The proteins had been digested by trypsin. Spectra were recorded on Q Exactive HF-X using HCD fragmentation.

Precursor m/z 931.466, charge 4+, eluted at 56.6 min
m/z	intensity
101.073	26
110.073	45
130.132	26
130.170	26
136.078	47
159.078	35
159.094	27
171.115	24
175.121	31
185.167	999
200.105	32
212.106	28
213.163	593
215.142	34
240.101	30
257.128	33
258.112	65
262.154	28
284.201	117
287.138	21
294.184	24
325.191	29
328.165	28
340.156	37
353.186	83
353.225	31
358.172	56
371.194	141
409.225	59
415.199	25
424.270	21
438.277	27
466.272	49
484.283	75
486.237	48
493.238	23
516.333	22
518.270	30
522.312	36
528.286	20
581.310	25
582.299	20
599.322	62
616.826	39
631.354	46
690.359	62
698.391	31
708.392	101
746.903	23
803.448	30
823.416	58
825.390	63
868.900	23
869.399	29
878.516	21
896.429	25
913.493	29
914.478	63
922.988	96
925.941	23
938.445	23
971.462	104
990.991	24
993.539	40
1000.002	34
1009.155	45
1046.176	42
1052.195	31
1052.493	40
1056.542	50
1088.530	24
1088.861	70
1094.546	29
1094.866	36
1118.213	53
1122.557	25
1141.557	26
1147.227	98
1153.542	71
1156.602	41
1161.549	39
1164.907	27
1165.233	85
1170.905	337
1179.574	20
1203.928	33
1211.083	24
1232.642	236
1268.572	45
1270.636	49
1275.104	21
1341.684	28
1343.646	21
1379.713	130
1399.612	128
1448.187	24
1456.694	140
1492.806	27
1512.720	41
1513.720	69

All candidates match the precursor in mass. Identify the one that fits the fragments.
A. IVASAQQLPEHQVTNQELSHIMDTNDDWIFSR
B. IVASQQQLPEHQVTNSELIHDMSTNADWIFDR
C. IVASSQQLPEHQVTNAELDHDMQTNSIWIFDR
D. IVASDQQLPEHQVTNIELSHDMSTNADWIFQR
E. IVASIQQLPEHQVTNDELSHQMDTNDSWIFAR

Answer: A
The b and y ions that match come to 26 for A, 8 for B, 8 for C, 7 for D and 7 for E.

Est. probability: 99%
Labelled peaks:
101.07	immonium Q
110.07	immonium H
159.08	int. AS
159.09	immonium W
171.12	int. VA
175.12	y1
185.17	a2
200.11	int. AQ
213.16	b2
257.13	int. QQ
262.15	y2
284.20	b3
287.14	int. SAQ
328.17	int. AQQ
353.23	b4-H2O
409.23	y3
415.20	int. SAQQ
522.31	y4
698.39	b7
708.39	y5
823.42	y6
825.39	y13++
868.90	y14++
869.40	y14++ iso1
938.45	y7
971.46	y24+++
1009.16	y25+++
1052.49	y8
1118.21	y28+++
1147.23	y29+++
1153.54	y9
1161.55	y19++
1170.91	y30+++
1203.93	y31+++
1211.08	y20++
1268.57	y10
1275.10	y21++
1343.65	y22++
1399.61	y11
1448.19	y24-NH3++
1456.69	y24++
Probably mixed in: EQLIFPEIDFDKVNR, 2+, precursor 932.00. Ions: b2 258.11, b3 371.19, b4 484.28, y4 516.33, b5 631.35, b10 1232.64, y11 1379.71, y12 1492.81